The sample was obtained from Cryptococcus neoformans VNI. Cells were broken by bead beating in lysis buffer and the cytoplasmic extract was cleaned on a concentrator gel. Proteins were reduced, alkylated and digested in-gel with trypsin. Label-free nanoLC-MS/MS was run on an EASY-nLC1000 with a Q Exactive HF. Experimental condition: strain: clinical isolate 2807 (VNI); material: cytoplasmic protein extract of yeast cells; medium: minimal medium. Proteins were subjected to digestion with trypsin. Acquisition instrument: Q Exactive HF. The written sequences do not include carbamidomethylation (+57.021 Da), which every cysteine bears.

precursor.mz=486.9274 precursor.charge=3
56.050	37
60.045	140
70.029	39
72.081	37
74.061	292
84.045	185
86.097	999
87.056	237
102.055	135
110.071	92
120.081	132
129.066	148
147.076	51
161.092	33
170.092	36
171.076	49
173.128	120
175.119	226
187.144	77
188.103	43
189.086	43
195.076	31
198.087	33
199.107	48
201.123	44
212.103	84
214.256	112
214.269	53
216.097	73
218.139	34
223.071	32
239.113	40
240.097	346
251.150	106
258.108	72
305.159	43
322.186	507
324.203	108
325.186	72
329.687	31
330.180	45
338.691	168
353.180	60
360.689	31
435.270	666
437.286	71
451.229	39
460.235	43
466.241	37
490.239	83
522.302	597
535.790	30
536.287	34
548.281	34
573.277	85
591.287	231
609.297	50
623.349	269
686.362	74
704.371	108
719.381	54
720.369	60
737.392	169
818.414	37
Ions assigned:
175.119 → y1 +R
322.186 → y2 +F
435.270 → y3 +L
218.139 → y3++
522.302 → y4 +S
623.349 → y5 +T
737.392 → y6 +N
258.108 → b2 +EQ
609.297 → b5 +IHT
719.381 → y6-H2O
720.369 → y6-NH3
360.689 → y6-NH3++
535.790 → y9-H2O++
536.287 → y9-NH3++
240.097 → b2-H2O
353.180 → b3-H2O
490.239 → b4-H2O
591.287 → b5-H2O
704.371 → b6-H2O
818.414 → b7-H2O
460.235 → b8-H2O++
102.055 → a1
161.092 → int. TS-CO
171.076 → int. TS-H2O
173.128 → int. SL-CO
188.103 → int. NT-CO
189.086 → int. TS
198.087 → int. NT-H2O
201.123 → int. SL
216.097 → int. NT
239.113 → int. HT
251.150 → int. IH
466.241 → int. HTIN
60.045 → immonium S
74.061 → immonium T
84.045 → immonium E-H2O
86.097 → immonium L/I
87.056 → immonium N
110.071 → immonium H
120.081 → immonium F
Likeliest peptide: EQIHTINTSLFR, confident
Mods: none; Theoretical neutral mass: 1457.7627 Da; Precursor mass error: -1.6 ppm; Matched intensity: 81%; Cleavages seen: 8 of 11; Protein match: 6-phosphogluconolactonase (CNAG_02133, J9VQJ2); Location: 103-114; Neutral mass: 1457.760 Da